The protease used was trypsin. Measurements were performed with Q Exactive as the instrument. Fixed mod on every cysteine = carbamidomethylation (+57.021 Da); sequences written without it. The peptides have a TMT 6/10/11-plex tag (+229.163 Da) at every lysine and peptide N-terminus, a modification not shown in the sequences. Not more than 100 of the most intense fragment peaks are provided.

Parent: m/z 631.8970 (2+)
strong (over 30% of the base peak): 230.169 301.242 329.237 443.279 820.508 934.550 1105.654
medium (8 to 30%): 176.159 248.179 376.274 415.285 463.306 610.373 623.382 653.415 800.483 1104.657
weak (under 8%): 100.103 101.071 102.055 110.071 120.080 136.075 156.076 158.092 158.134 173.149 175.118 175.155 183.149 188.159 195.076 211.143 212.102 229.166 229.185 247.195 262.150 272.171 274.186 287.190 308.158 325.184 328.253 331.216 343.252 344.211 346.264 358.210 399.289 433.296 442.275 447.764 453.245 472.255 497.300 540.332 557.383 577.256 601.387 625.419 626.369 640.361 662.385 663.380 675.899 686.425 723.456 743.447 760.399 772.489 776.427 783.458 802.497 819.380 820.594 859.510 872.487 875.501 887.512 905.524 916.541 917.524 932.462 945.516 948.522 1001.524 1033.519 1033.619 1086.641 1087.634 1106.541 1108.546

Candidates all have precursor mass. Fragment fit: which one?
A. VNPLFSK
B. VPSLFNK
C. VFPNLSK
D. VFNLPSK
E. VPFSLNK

It's A: VNPLFSK. Series b and y, matched ions: 12 for A, 4 for B, 6 for C, 6 for D and 4 for E.

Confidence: confident
Fragment assignments:
imm(F) 120.080
int PL-CO 183.149
int PL 211.143
int NP 212.102
intact tag 230.169
a1 301.242
int NPL 325.184
b1 329.237
int PLF 358.210
y1 376.274
a2 415.285
b2 443.279
y2 463.306
int NPLF 472.255
b3 540.332
y3 610.373
parent-NH3^2 623.382
a4 625.419
b4 653.415
y4 723.456
a5 772.489
b5-NH3 783.458
b5 800.483
y5-H2O 802.497
y5 820.508
b6 887.512
y6-H2O 916.541
y6-NH3 917.524
y6 934.550